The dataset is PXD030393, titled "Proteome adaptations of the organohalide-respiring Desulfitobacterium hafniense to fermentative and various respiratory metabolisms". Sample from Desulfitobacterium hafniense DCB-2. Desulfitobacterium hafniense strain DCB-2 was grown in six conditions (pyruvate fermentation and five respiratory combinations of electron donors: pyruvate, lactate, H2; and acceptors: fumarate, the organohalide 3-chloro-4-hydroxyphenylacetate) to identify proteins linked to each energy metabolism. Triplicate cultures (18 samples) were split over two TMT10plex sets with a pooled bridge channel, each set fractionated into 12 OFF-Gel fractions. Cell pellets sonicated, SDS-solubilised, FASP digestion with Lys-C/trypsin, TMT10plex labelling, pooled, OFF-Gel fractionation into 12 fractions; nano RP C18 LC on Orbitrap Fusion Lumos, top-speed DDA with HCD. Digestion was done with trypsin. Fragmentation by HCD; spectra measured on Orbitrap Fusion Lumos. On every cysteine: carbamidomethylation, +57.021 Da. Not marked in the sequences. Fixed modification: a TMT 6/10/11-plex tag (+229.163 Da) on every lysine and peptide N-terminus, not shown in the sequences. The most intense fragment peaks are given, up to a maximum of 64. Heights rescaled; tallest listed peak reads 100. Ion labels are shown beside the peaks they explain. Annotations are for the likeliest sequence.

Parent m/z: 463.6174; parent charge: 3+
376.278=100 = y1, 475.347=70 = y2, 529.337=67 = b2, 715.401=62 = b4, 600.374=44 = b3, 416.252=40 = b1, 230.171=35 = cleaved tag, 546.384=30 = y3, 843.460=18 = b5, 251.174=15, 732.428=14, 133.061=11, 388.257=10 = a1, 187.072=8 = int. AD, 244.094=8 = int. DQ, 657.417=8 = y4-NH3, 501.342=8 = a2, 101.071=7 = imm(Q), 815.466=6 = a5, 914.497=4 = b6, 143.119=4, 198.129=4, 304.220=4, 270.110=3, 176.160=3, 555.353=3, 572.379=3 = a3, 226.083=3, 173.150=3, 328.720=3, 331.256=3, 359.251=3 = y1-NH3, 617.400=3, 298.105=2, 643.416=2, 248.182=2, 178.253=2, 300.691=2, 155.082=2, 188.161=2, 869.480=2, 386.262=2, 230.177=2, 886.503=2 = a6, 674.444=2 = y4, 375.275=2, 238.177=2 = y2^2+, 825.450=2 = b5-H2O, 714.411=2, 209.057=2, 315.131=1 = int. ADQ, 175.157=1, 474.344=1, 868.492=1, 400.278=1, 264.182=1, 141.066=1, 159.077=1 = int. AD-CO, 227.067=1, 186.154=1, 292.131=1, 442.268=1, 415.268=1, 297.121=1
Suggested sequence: WLADQAVK - 0.99
Elemental formula: C59[13C]8H107N13[15N]2O16 | Monoisotopic mass: 1387.8229 Da | Cleavages seen: 7 of 7 | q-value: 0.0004 | Residues the ladder does not order: none